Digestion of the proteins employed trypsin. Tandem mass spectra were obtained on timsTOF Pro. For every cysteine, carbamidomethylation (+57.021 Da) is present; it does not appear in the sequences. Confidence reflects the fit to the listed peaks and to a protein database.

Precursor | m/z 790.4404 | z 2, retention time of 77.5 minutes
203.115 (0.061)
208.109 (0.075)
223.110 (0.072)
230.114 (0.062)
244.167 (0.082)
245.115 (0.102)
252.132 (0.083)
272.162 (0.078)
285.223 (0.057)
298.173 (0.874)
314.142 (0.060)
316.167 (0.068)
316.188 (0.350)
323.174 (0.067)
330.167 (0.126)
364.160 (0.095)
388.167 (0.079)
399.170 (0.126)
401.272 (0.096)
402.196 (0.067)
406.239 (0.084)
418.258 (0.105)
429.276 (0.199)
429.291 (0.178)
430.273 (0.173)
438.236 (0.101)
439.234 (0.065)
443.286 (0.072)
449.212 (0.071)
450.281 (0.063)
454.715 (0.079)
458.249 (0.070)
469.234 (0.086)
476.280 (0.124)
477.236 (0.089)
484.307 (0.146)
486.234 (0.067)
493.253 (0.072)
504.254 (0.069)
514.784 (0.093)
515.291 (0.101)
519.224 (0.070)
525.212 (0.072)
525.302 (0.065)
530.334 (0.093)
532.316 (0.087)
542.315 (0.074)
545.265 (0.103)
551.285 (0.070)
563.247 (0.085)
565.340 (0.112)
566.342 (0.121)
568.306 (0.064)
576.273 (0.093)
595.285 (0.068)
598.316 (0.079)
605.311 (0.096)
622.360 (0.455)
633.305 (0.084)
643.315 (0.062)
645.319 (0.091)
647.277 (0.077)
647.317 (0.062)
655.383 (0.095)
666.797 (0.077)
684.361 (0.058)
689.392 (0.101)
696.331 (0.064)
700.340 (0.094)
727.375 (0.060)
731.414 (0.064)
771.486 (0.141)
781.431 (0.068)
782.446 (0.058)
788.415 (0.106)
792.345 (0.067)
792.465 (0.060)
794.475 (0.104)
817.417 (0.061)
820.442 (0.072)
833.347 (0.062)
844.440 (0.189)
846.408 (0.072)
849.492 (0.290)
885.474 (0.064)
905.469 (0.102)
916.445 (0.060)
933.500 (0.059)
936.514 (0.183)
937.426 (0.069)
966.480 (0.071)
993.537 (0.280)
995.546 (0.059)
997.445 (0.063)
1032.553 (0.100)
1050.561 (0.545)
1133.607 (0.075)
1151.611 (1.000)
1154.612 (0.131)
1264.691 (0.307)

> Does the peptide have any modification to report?
No modifications to list.

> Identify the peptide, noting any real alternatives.
TTLITGGSGGIGFSIAK
Estimated confidence: 99%

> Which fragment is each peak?
565.340 [y5]; 622.360 [y6]; 792.465 [y8]; 849.492 [y9]; 936.514 [y10]; 993.537 [y11]; 1050.561 [y12]; 1151.611 [y13]; 1264.691 [y14]; 689.392 [y15(2+)]; 316.188 [b3]; 429.276 [b4]; 788.415 [b9]; 1032.553 [y12-H2O]; 1133.607 [y13-H2O]; 731.414 [y16-NH3(2+)]; 298.173 [b3-H2O]; 781.431 [parent-H2O(2+)]; 272.162 [int ITG]